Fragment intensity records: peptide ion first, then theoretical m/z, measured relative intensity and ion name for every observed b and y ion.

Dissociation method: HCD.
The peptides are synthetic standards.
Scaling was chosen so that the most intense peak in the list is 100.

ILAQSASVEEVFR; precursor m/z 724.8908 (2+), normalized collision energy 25
175.119|7 = y1
227.175|96 = b2
298.213|30 = b3
322.187|16 = y2
421.256|10 = y3
426.271|22 = b4
513.303|11 = b5
550.298|14 = y4
576.288|19 = y10++
584.340|11 = b6
611.807|33 = y11++
668.349|12 = y12++
671.372|2 = b7
679.341|37 = y5
770.441|2 = b8
778.409|23 = y6
865.441|70 = y7
899.483|2 = b9
936.479|53 = y8
1023.511|100 = y9
1028.526|2 = b10
1127.594|2 = b11
1151.569|32 = y10
1222.606|67 = y11
1335.690|3 = y12

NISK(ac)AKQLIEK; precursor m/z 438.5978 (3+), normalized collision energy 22
147.113|2 = y1
228.134|6 = b2
276.155|2 = y2
389.239|2 = y3
415.261|1 = y7++
500.314|5 = y8++
502.324|2 = y4
543.830|100 = y9++
600.372|10 = y10++
630.382|1 = y5
829.514|1 = y7

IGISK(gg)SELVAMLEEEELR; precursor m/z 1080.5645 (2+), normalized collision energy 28
175.119|8 = y1
288.203|8 = y2
546.288|6 = y4
613.367|24 = b5
675.331|13 = y5
700.399|14 = b6
804.373|23 = y6
829.441|20 = b7
895.454|15 = y14++
917.457|32 = y7
938.970|28 = y15++
942.525|29 = b8
995.512|8 = y16++
1024.022|24 = y17++
1041.594|45 = b9
1048.498|47 = y8
1112.631|17 = b10
1119.535|100 = y9
1218.604|58 = y10
1243.672|10 = b11
1331.688|31 = y11
1460.730|33 = y12
1547.762|51 = y13

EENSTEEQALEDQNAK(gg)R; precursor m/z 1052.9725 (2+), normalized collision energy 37
175.119|38 = y1
259.092|34 = b2
373.135|16 = b3
417.257|19 = y2
460.167|4 = b4
488.294|18 = y3
602.337|26 = y4
730.395|100 = y5
845.422|67 = y6
974.465|87 = y7
1087.549|88 = y8
1158.586|98 = y9
1286.645|39 = y10
1415.687|46 = y11
1544.730|25 = y12
1645.778|11 = y13

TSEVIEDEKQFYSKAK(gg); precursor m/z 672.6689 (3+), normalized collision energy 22
189.087|26 = b2
261.156|6 = y1
318.130|17 = b3
417.198|22 = b4
460.288|4 = y3
530.282|7 = b5
547.320|10 = y4
557.306|8 = y8++
621.828|7 = y9++
679.341|17 = y10++
710.383|16 = y5
735.343|6 = b12++
743.862|49 = y11++
800.404|100 = y12++
849.938|67 = y13++
857.452|13 = y6
914.460|72 = y14++
957.976|21 = y15++
985.510|7 = y7
1159.548|6 = b10

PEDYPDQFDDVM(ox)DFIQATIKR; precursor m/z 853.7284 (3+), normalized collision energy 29
175.119|20 = y1
227.103|27 = b2
303.214|7 = y2
342.130|67 = b3
415.266|5 = y7++
416.298|6 = y3
488.801|6 = y8++
505.193|37 = b4
517.346|16 = y4
546.314|6 = y9++
588.383|27 = y5
619.832|7 = y10++
669.366|8 = y11++
716.441|52 = y6
717.273|9 = b6
726.879|5 = y12++
784.393|6 = y13++
829.525|30 = y7
845.331|8 = b7
857.927|16 = y14++
921.956|12 = y15++
976.594|18 = y8
979.470|9 = y16++
992.400|7 = b8
1027.996|100 = y17++
1091.621|24 = y9
1107.427|5 = b9
1109.528|13 = y18++
1167.041|24 = y19++
1222.453|16 = b10
1231.563|8 = y20++
1238.656|16 = y10
1321.522|7 = b11
1337.725|5 = y11
1452.752|5 = y12
1567.778|6 = y13
1583.584|8 = b13

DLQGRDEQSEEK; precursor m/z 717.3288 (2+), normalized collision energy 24
147.113|26 = y1
229.118|4 = b2
276.155|33 = y2
357.177|3 = b3
405.198|8 = y3
471.717|4 = b8++
492.230|16 = y4
570.299|3 = b5
579.755|3 = b10++
603.273|14 = y10++
620.289|9 = y5
644.276|12 = b11++
659.815|100 = y11++
685.326|22 = b6
749.331|13 = y6
814.369|14 = b7
864.358|3 = y7
942.428|20 = b8
1029.460|10 = b9
1077.481|4 = y9
1158.502|46 = b10
1205.539|4 = y10
1287.545|46 = b11

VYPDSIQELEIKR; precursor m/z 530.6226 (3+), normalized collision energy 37
175.119|40 = y1
208.653|1 = y3++
263.139|16 = b2
303.214|14 = y2
329.716|7 = y5++
394.237|1 = y6++
416.298|32 = y3
458.267|6 = y7++
514.809|5 = y8++
545.341|43 = y4
558.325|14 = y9++
615.838|13 = y10++
658.425|51 = y5
664.364|24 = y11++
787.467|66 = y6
915.526|100 = y7
1028.610|21 = y8
1115.642|39 = y9
1230.669|37 = y10

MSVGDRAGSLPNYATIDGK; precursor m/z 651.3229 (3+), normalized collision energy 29
147.113|4 = y1
204.134|37 = y2
219.080|29 = b2
319.161|49 = y3
375.170|10 = b4
432.245|12 = y4
487.740|3 = b10++
489.748|100 = y9++
533.293|30 = y5
536.266|2 = b11++
593.288|4 = b12++
604.330|38 = y6
674.819|3 = b13++
767.393|27 = y7
817.910|38 = y16++
861.388|34 = b9
867.444|58 = y17++
881.436|23 = y8
910.961|65 = y18++
974.472|99 = b10
978.489|55 = y9
1185.568|10 = b12

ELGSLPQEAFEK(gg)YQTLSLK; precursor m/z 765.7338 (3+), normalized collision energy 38
147.113|72 = y1
243.134|48 = b2
260.197|52 = y2
347.229|94 = y3
387.187|25 = b4
460.313|29 = y4
561.361|77 = y5
689.419|48 = y6
852.483|100 = y7
898.465|48 = y14++
1094.620|53 = y8
1223.663|43 = y9
1370.731|39 = y10
1441.769|33 = y11
1570.811|28 = y12